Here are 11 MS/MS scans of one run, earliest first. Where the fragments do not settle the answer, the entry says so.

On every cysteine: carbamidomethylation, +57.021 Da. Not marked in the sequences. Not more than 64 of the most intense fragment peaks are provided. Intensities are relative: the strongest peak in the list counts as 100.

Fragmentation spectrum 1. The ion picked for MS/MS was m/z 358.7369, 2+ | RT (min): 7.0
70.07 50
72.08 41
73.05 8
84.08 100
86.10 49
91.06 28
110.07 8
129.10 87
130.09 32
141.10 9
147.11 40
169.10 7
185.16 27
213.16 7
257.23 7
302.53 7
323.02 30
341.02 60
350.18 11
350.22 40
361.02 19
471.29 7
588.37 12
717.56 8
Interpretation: not identified

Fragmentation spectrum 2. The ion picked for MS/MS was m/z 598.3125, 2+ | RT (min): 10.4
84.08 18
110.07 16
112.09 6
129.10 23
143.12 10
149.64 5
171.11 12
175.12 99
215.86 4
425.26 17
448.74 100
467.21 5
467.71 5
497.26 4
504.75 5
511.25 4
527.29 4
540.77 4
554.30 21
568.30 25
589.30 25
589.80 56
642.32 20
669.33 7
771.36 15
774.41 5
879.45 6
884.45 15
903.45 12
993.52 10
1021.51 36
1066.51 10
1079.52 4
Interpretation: QRLEDELHR
Assignment confidence: 80%
Not ruled out: something else, probability 20%
Identified fragments:
84.08 18 ?
110.07 16 imm H
112.09 6 imm R-NH3
129.10 23 ?
143.12 10 ?
149.64 5 ?
171.11 12 ?
175.12 99 y1
215.86 4 ?
425.26 17 y3
448.74 100 ?
467.21 5 ?
467.71 5 ?
497.26 4 ?
504.75 5 ?
511.25 4 b8^2+
527.29 4 b4
540.77 4 ?
554.30 21 y4
568.30 25 ?
589.30 25 precursor-H2O^2+
589.80 56 precursor-NH3^2+
642.32 20 b5
669.33 7 y5
771.36 15 b6
774.41 5 ?
879.45 6 ?
884.45 15 b7
903.45 12 ?
993.52 10 a8
1021.51 36 b8
1066.51 10 ?
1079.52 4 ?

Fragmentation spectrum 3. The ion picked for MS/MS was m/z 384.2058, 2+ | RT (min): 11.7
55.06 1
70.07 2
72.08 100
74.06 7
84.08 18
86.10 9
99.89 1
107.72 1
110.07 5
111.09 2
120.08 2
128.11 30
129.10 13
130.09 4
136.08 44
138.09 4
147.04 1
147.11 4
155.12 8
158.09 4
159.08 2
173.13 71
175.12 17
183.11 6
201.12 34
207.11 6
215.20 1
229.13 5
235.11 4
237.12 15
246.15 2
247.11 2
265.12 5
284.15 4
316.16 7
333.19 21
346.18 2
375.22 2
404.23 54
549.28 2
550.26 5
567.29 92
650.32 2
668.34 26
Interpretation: VTYASAR
Assignment confidence: 95%
Share of listed intensity explained: 83%
Identified fragments:
55.06 1 ?
70.07 2 ?
72.08 100 imm V
74.06 7 imm T
84.08 18 ?
86.10 9 ?
99.89 1 ?
107.72 1 ?
110.07 5 ?
111.09 2 ?
120.08 2 ?
128.11 30 ?
129.10 13 ?
130.09 4 ?
136.08 44 imm Y
138.09 4 ?
147.04 1 ?
147.11 4 ?
155.12 8 ?
158.09 4 y1-NH3
159.08 2 int AS
173.13 71 a2
175.12 17 y1
183.11 6 b2-H2O
201.12 34 b2
207.11 6 int YA-CO
215.20 1 ?
229.13 5 y2-NH3
235.11 4 int YA
237.12 15 int TY-CO
246.15 2 y2
247.11 2 int TY-H2O
265.12 5 int TY
284.15 4 y5^2+
316.16 7 y3-NH3
333.19 21 y3
346.18 2 b3-H2O
375.22 2 ?
404.23 54 y4
549.28 2 y5-H2O
550.26 5 y5-NH3
567.29 92 y5
650.32 2 y6-H2O
668.34 26 y6

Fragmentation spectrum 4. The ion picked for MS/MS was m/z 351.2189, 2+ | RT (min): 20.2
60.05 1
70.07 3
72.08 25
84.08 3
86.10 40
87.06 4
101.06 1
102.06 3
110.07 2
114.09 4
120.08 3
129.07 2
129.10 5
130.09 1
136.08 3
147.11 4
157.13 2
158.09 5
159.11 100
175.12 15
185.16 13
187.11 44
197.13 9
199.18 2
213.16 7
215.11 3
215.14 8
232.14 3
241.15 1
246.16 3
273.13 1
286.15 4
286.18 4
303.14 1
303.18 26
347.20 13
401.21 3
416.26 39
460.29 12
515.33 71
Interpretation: unknown

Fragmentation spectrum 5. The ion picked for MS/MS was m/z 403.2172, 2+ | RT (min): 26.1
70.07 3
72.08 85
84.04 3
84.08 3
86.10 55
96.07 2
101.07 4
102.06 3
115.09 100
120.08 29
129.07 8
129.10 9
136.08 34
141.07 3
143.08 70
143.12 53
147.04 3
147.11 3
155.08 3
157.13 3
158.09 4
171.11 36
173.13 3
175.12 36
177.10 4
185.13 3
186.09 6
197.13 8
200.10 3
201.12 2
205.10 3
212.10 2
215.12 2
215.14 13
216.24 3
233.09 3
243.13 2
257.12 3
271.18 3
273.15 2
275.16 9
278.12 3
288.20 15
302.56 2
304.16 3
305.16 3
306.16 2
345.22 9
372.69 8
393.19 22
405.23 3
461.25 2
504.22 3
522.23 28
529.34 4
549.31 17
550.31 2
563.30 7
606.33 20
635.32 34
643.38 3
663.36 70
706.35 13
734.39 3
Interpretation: AAGGFGGIR
Assignment confidence: 75%
Not ruled out: something else, probability 25%
Identified fragments:
70.07 3 ?
72.08 85 ?
84.04 3 ?
84.08 3 ?
86.10 55 imm L/I
96.07 2 ?
101.07 4 int AG-CO
102.06 3 ?
115.09 100 a2
120.08 29 imm F
129.07 8 int AG
129.10 9 ?
136.08 34 ?
141.07 3 ?
143.08 70 b2
143.12 53 int GI-CO
147.04 3 ?
147.11 3 ?
155.08 3 ?
157.13 3 ?
158.09 4 y1-NH3
171.11 36 int GI
173.13 3 ?
175.12 36 y1
177.10 4 int GF-CO
185.13 3 ?
186.09 6 int AGG
197.13 8 ?
200.10 3 b3
201.12 2 ?
205.10 3 int GF
212.10 2 ?
215.12 2 ?
215.14 13 ?
216.24 3 ?
233.09 3 ?
243.13 2 ?
257.12 3 b4
271.18 3 y2-NH3
273.15 2 ?
275.16 9 y5^2+
278.12 3 ?
288.20 15 y2
302.56 2 ?
304.16 3 ?
305.16 3 ?
306.16 2 ?
345.22 9 y3
372.69 8 ?
393.19 22 ?
405.23 3 ?
461.25 2 ?
504.22 3 ?
522.23 28 ?
529.34 4 ?
549.31 17 y5
550.31 2 ?
563.30 7 ?
606.33 20 y6
635.32 34 ?
643.38 3 ?
663.36 70 y7
706.35 13 ?
734.39 3 y8

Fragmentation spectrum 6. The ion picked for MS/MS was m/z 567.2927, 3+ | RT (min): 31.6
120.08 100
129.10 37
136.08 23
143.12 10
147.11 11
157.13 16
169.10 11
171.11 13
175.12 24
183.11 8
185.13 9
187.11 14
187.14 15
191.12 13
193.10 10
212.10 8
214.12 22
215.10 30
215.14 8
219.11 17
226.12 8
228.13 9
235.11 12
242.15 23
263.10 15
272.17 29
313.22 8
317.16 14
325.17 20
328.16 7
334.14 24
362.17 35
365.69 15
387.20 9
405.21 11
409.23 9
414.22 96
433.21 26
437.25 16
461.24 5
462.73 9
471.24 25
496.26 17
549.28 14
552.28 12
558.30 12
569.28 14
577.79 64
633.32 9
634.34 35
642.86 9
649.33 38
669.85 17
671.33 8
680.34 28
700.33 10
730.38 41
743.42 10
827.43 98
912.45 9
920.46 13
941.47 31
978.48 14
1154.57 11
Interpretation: no confident match

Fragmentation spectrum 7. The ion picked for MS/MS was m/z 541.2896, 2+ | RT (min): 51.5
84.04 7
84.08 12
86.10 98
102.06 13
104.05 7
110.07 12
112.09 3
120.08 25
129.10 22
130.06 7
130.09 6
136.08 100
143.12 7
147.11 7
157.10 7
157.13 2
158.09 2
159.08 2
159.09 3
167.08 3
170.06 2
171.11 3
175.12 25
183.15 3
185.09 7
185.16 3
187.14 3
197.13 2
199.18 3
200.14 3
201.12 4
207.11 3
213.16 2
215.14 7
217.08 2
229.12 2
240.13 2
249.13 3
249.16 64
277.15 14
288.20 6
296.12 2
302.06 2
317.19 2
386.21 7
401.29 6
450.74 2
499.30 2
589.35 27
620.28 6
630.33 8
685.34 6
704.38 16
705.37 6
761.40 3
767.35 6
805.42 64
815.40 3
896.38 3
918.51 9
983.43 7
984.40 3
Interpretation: YLTDGMLLR
Assignment confidence: 95%
Share of listed intensity explained: 65%
Identified fragments:
84.04 7 ?
84.08 12 ?
86.10 98 imm L/I
102.06 13 ?
104.05 7 imm M
110.07 12 ?
112.09 3 imm R-NH3
120.08 25 ?
129.10 22 ?
130.06 7 ?
130.09 6 ?
136.08 100 imm Y
143.12 7 ?
147.11 7 ?
157.10 7 ?
157.13 2 ?
158.09 2 y1-NH3
159.08 2 ?
159.09 3 ?
167.08 3 ?
170.06 2 ?
171.11 3 ?
175.12 25 y1
183.15 3 ?
185.09 7 ?
185.16 3 ?
187.14 3 int LT-CO
197.13 2 int LT-H2O
199.18 3 ?
200.14 3 ?
201.12 4 ?
207.11 3 ?
213.16 2 ?
215.14 7 int LT
217.08 2 int TD
229.12 2 ?
240.13 2 ?
249.13 3 ?
249.16 64 a2
277.15 14 b2
288.20 6 y2
296.12 2 ?
302.06 2 ?
317.19 2 ?
386.21 7 ?
401.29 6 y3
450.74 2 ?
499.30 2 ?
589.35 27 y5
620.28 6 ?
630.33 8 ?
685.34 6 ?
704.38 16 y6
705.37 6 ?
761.40 3 ?
767.35 6 ?
805.42 64 y7
815.40 3 ?
896.38 3 ?
918.51 9 y8
983.43 7 ?
984.40 3 ?

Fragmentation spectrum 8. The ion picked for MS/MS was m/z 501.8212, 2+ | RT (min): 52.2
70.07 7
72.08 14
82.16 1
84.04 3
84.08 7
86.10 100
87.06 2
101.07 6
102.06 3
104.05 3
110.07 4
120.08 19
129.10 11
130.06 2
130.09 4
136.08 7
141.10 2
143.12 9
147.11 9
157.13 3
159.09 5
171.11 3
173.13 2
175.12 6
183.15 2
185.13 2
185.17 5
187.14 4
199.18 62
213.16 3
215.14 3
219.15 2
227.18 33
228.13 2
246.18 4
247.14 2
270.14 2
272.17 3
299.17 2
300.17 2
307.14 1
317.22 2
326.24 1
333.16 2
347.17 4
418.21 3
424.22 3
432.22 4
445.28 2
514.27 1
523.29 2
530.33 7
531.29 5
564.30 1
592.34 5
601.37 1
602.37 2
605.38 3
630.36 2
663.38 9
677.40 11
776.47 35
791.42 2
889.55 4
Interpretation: ILLAFQAVK
Assignment confidence: 99%
Share of listed intensity explained: 75%
Identified fragments:
70.07 7 ?
72.08 14 imm V
82.16 1 ?
84.04 3 imm Q-NH3
84.08 7 imm K-NH3
86.10 100 imm L/I
87.06 2 ?
101.07 6 imm Q
102.06 3 ?
104.05 3 ?
110.07 4 ?
120.08 19 imm F
129.10 11 y1-H2O
130.06 2 ?
130.09 4 y1-NH3
136.08 7 ?
141.10 2 ?
143.12 9 int AV-CO
147.11 9 y1
157.13 3 int LA-CO
159.09 5 ?
171.11 3 int AV
173.13 2 ?
175.12 6 ?
183.15 2 ?
185.13 2 int LA
185.17 5 ?
187.14 4 ?
199.18 62 a2
213.16 3 ?
215.14 3 ?
219.15 2 ?
227.18 33 b2
228.13 2 ?
246.18 4 y2
247.14 2 ?
270.14 2 ?
272.17 3 ?
299.17 2 int QAV
300.17 2 ?
307.14 1 ?
317.22 2 y3
326.24 1 ?
333.16 2 ?
347.17 4 int AFQ
418.21 3 int AFQA
424.22 3 ?
432.22 4 ?
445.28 2 y4
514.27 1 ?
523.29 2 ?
530.33 7 ?
531.29 5 ?
564.30 1 ?
592.34 5 y5
601.37 1 ?
602.37 2 ?
605.38 3 ?
630.36 2 ?
663.38 9 y6
677.40 11 ?
776.47 35 y7
791.42 2 ?
889.55 4 y8

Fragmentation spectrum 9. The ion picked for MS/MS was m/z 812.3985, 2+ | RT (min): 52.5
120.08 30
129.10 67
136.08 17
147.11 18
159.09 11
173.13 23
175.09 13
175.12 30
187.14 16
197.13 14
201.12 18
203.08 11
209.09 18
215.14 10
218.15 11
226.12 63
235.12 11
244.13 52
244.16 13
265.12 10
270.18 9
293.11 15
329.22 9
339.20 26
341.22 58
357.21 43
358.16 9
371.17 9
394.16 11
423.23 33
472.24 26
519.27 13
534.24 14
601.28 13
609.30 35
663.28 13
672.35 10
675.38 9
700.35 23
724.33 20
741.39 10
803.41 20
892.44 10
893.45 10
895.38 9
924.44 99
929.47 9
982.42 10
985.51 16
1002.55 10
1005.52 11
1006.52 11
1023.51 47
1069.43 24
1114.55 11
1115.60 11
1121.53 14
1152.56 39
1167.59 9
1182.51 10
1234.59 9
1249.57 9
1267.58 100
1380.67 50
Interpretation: none found

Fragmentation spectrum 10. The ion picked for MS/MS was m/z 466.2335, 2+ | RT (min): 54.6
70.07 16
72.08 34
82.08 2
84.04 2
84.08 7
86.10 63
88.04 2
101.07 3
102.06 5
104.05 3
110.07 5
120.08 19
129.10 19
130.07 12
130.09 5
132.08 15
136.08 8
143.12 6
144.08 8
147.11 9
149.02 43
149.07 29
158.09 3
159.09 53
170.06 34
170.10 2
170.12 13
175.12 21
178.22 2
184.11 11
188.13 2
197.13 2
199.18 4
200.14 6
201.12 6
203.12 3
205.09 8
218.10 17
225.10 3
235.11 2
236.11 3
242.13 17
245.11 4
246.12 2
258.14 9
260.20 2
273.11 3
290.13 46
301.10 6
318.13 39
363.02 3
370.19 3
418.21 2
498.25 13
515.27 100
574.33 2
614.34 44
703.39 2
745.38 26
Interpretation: WMVPGWR
Assignment confidence: 90%
Share of listed intensity explained: 49%
Identified fragments:
70.07 16 imm P
72.08 34 imm V
82.08 2 ?
84.04 2 ?
84.08 7 ?
86.10 63 ?
88.04 2 ?
101.07 3 ?
102.06 5 ?
104.05 3 imm M
110.07 5 ?
120.08 19 ?
129.10 19 ?
130.07 12 ?
130.09 5 ?
132.08 15 ?
136.08 8 ?
143.12 6 ?
144.08 8 ?
147.11 9 ?
149.02 43 ?
149.07 29 ?
158.09 3 y1-NH3
159.09 53 imm W
170.06 34 ?
170.10 2 ?
170.12 13 ?
175.12 21 y1
178.22 2 ?
184.11 11 ?
188.13 2 ?
197.13 2 int VP
199.18 4 ?
200.14 6 ?
201.12 6 ?
203.12 3 ?
205.09 8 ?
218.10 17 ?
225.10 3 ?
235.11 2 ?
236.11 3 ?
242.13 17 ?
245.11 4 ?
246.12 2 ?
258.14 9 y4^2+
260.20 2 ?
273.11 3 ?
290.13 46 a2
301.10 6 ?
318.13 39 b2
363.02 3 ?
370.19 3 ?
418.21 2 y3
498.25 13 y4-NH3
515.27 100 y4
574.33 2 ?
614.34 44 y5
703.39 2 ?
745.38 26 y6

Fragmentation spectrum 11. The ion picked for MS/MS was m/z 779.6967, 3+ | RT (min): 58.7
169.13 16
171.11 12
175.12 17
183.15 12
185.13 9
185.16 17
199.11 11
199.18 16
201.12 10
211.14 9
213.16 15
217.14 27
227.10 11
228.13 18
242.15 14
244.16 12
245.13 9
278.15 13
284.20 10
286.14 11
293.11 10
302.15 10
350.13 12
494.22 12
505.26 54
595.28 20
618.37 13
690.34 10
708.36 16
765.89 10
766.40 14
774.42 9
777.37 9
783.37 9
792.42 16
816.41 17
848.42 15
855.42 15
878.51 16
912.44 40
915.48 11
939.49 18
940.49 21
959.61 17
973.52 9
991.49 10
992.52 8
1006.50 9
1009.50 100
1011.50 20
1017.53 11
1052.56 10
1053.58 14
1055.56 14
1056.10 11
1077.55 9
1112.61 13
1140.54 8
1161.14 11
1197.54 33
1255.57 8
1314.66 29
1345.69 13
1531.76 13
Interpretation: none found

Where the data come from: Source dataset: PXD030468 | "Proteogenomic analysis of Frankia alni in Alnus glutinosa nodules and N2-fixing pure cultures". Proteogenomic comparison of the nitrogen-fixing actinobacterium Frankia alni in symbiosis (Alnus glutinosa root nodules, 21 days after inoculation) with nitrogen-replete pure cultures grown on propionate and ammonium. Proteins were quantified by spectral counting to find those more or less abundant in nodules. Digestion of the proteins employed trypsin. The data come from Q Exactive HF.